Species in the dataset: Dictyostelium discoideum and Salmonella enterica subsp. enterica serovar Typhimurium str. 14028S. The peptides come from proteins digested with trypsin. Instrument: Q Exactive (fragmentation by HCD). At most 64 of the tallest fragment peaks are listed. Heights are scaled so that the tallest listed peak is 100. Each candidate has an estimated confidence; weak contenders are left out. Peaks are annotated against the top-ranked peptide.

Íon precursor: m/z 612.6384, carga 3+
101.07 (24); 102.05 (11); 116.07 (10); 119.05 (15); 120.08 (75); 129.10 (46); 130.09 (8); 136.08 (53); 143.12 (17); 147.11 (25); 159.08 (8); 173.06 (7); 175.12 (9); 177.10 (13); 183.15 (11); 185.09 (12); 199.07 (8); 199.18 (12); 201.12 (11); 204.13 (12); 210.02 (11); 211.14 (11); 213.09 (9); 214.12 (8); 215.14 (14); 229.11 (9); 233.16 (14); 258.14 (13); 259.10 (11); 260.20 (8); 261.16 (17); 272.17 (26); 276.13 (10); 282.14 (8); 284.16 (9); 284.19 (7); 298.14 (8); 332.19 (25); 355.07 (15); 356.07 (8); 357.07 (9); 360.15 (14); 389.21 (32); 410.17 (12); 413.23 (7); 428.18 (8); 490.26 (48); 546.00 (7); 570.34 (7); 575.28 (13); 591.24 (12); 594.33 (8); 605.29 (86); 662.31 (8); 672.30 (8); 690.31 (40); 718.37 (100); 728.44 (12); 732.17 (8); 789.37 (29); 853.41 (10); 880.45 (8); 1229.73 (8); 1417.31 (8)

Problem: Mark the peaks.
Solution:
y1 +K: 147.11
y3 +GQ: 332.19
y5 +SA: 490.26
y6 +D: 605.29
y7 +L: 718.37
b2 +DP: 213.09
b4 +NT: 428.18
b5 +Y: 591.24
b6 +V: 690.31
b7 +V: 789.37
y1-H2O: 129.10
y1-NH3: 130.09
y2-NH3: 258.14
b4-H2O: 410.17
a2: 185.09
a6: 662.31
int. SA: 159.08
int. LD-CO: 201.12
int. TI: 215.14
int. LD: 229.11
int. PNTYV: 575.28
Q immonium: 101.07
Y immonium: 136.08

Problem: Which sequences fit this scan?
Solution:
1. DPNTYVVDTILDSAGQK - 99%

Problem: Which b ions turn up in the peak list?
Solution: b2, b4, b5, b6 and b7.

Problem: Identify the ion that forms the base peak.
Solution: The ion observed at m/z 718.37 is y7. It represents the last 7 residues (LDSAGQK), charge 1+.

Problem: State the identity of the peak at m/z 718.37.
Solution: The peak at m/z 718.37 is assigned to y7, which represents the last 7 residues (LDSAGQK), charge 1+.